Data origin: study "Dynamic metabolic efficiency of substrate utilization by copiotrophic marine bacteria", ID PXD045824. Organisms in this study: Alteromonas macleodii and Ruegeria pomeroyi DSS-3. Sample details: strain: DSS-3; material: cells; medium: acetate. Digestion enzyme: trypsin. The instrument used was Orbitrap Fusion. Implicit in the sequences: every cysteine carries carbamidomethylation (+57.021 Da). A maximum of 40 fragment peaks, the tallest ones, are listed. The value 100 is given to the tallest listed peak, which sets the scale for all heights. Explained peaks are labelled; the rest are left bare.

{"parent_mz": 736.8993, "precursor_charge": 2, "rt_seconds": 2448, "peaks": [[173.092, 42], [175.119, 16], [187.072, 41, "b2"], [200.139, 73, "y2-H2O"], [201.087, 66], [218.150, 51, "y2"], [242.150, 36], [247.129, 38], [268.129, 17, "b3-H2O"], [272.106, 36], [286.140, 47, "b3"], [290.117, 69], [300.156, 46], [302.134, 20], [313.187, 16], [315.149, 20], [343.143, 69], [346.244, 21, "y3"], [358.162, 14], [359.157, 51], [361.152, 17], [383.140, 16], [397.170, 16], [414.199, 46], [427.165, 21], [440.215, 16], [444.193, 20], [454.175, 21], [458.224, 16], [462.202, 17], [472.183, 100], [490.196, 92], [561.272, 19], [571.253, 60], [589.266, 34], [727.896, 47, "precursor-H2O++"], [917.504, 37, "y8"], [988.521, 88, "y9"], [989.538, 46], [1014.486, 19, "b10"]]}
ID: EGVAKAEAEEIKAK
Match confidence: 99%
Modified residues: none
Formula: C63H109N17O23
Precursor error: -2.8 ppm
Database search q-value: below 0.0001
Protein match: Large ribosomal subunit protein bL12 (rplL, Q5LMQ4)
Position in protein: 101-114
Observed mass: 1471.784 Da